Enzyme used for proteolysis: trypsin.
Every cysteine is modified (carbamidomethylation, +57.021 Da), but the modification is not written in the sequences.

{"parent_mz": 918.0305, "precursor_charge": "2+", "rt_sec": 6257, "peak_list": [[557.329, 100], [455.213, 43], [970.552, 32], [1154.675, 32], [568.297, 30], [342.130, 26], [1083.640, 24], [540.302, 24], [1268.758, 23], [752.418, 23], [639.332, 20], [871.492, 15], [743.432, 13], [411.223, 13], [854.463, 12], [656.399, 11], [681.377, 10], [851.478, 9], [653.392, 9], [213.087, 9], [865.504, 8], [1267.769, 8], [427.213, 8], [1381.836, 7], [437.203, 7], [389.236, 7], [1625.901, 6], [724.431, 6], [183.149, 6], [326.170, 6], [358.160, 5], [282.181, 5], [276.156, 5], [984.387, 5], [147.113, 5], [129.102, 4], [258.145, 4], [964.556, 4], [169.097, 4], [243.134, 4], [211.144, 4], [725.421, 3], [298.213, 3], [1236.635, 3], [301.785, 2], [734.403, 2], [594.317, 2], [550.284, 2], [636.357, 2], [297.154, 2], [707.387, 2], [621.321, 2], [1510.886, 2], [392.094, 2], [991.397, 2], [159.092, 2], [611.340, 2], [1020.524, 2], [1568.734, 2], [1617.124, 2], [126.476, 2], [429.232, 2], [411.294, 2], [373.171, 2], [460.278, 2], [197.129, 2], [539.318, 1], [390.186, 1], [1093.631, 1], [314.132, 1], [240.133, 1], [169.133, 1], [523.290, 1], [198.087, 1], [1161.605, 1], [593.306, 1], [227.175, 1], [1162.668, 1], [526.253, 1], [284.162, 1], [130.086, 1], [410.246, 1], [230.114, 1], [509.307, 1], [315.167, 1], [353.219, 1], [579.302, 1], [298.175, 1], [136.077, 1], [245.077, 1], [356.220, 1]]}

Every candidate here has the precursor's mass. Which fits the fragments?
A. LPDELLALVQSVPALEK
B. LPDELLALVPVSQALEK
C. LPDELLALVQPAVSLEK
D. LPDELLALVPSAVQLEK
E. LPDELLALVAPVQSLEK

The answer is A, LPDELLALVQSVPALEK. The matched b and y ions number 20 for A, 17 for B, 17 for C, 16 for D and 16 for E.

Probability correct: 99%
Fragment assignments: y1 +K 147.113, y2 +E 276.156, y3 +L 389.236, y4 +A 460.278, y5 +P 557.329, y6 +V 656.399, y7 +S 743.432, y8 +Q 871.492, y9 +V 970.552, y10 +L 1083.640, y11 +A 1154.675, y12 +L 1267.769, b2 +LP 211.144, b3 +D 326.170, b4 +E 455.213, b5 +L 568.297, b6 +L 681.377, b7 +A 752.418, b8 +L 865.504, b9 +V 964.556, y1-H2O 129.102, y1-NH3 130.086, y2-H2O 258.145, y5-H2O 539.318, y5-NH3 540.302, y7-H2O 725.421, y8-NH3 854.463, b4-H2O 437.203, b5-H2O 550.284, b7-H2O 734.403, a2 183.149, a3 298.175, PA internal 169.097, VP-CO internal 169.133, VP internal 197.129, PD internal 213.087, LL internal 227.175, EL internal 243.134, DE internal 245.077, PAL internal 282.181, SVP internal 284.162, VQS-H2O internal 297.154, LLA internal 298.213, VQS internal 315.167, PDE internal 342.130, ELL internal 356.220, DEL internal 358.160, PALE internal 411.223, LLAL internal 411.294, PDELLA internal 639.332